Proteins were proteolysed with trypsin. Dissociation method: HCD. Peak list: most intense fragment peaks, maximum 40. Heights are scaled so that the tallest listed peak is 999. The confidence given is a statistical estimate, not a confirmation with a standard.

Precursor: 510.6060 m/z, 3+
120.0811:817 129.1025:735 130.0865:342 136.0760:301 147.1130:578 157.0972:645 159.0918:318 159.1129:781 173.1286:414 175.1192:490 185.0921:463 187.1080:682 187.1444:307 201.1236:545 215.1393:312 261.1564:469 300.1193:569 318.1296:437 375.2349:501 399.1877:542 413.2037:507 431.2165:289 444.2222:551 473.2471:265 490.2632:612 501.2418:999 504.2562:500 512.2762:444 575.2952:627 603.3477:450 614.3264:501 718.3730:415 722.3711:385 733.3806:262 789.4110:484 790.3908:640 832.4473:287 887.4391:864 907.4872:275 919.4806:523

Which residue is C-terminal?
K, lysine.

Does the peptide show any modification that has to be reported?
Nope.

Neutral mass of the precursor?
Take the m/z, subtract 1.00728, multiply what remains by 3, and you get 1528.796 Da.

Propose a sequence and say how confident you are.
VSETIIPSQAGWNK
Confidence: almost certain, 99%

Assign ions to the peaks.
y1-H2O 129.1025, y1-NH3 130.0865, y1 147.1130, W immonium 159.0918, a2 159.1129, b2 187.1080, y2 261.1564, int(SET-H2O) 300.1193, int(SET) 318.1296, b4-H2O 399.1877, int(SETI) 431.2165, y8^2 444.2222, y4 504.2562, b5-H2O 512.2762, y5 575.2952, y7 790.3908, y8 887.4391

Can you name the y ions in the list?
y1, y2, y4, y5, y7 and y8.

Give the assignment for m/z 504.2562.
m/z 504.2562, ion y4, the last 4 residues (GWNK), charge 1+.

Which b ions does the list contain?
b2.